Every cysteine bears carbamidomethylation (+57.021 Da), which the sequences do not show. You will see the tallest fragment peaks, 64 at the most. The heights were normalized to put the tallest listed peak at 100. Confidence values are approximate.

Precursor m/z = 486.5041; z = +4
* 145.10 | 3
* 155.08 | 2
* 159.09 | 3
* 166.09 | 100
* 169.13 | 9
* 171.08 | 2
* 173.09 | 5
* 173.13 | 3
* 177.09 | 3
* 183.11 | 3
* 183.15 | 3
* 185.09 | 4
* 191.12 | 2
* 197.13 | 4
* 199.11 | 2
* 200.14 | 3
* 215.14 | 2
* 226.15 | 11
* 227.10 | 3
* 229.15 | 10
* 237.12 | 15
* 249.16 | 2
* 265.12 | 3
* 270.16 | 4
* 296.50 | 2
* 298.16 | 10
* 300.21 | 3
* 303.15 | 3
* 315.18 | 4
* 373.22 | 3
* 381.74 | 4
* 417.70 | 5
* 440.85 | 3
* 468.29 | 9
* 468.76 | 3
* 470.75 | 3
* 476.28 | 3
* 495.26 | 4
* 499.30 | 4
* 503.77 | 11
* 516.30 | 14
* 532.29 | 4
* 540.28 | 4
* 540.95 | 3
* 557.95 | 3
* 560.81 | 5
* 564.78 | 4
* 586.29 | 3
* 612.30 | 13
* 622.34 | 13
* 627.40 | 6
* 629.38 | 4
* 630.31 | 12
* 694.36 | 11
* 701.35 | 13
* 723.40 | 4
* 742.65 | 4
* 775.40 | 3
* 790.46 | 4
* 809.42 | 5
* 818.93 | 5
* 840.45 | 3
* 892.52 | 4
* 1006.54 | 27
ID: KWKALYTDPKSSETAAF [90%]
Mods: none
Molecular formula: C90H135N21O27
Precursor mass error: +1.9 ppm
Backbone bonds with an ion: 6 of 16
Organism: Mus musculus
Residues the ladder does not order: K1-W2, K3-L5, T7-D8, P9-A15
Peak annotations:
internal TA-CO 145.10
internal TA-H2O 155.08
immonium W 159.09
y_1 166.09
internal TA 173.09
internal KA 200.14
internal PK 226.15
y_2 237.12
internal YT 265.12
b_2-NH3 298.16
b_2 315.18
internal KALY 476.28
b_8-NH3²⁺ 495.26
internal WKAL 499.30
b_8²⁺ 503.77
b_5 627.40
internal PKSSET 630.31
b_6 790.46
b_14-H2O²⁺ 809.42
b_8 1006.54

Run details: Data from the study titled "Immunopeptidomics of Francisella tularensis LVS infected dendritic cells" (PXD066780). No protease was used to prepare these peptides. Analysis was carried out on Q Exactive.